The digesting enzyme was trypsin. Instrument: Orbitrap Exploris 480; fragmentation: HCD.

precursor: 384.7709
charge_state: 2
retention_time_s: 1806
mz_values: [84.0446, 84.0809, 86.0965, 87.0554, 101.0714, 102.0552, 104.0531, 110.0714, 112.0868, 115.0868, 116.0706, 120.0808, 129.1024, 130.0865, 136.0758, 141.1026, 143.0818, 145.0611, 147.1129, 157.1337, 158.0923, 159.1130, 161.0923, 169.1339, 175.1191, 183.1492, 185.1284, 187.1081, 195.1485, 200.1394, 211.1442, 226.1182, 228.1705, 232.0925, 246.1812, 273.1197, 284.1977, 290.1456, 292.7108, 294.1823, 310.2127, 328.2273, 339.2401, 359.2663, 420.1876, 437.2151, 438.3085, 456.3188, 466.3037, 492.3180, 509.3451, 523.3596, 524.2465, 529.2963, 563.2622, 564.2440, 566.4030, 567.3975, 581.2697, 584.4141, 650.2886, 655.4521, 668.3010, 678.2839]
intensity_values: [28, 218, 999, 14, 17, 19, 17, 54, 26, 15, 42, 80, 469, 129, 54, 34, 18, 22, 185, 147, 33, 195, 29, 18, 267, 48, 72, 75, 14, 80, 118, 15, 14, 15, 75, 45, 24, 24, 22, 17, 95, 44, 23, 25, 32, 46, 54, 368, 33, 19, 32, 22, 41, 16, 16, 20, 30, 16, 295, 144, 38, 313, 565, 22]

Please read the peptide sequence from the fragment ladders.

The precursor ion (m/z 384.7709, charge 2+) has a neutral mass of 767.527 Da.

y ladder (C-terminus first), start = water + proton (19.018):
y1 147.1129: +128.0951 = K
y2 246.1812: +99.0683 = V
y3 359.2663: +113.0851 = L/I
y4 456.3188: +97.0525 = P
y5 584.4141: +128.0953 = K
y6 655.4521: +71.0380 = A
From: last y ion; to: whole peptide (MH+); difference: 113.08 = L/I

The b-ion series, read from the N-terminus, with a start of 1.007 (one proton):
b2 185.1284: +184.1211 = tentatively A + L/I, order unknown
b? 523.3596: +338.2312 = an unresolved gap
From the final b ion to the whole peptide (MH+ minus water): 227.16 = tentatively K + V, order unknown

The matched peptide reads IAKPLVK and has a calculated mass of 767.527 Da. Caveat: nothing in these steps tells L from I.

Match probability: 95%
Ion assignments: imm(K-NH3) = 84.0809; imm(L/I) = 86.0965; y1-H2O+ = 129.1024; y1-NH3+ = 130.0865; y1+ = 147.1129; a2+ = 157.1337; internal PL-CO = 183.1492; b2+ = 185.1284; internal AK = 200.1394; internal PL = 211.1442; y2-H2O+ = 228.1705; y2+ = 246.1812; y5-NH3++ = 284.1977; y5++ = 292.7108; internal PLV = 310.2127; y6++ = 328.2273; internal KPL = 339.2401; y3+ = 359.2663; y4-H2O+ = 438.3085; y4+ = 456.3188; b5+ = 523.3596; y5+ = 584.4141; y6+ = 655.4521
Further peaks fit a co-eluting peptide: VSGSFDR/2 at m/z 384.19, with y1+ = 175.1191; b2+ = 187.1081; y2+ = 290.1456; y3+ = 437.2151; y4+ = 524.2465; y5+ = 581.2697; y6+ = 668.3010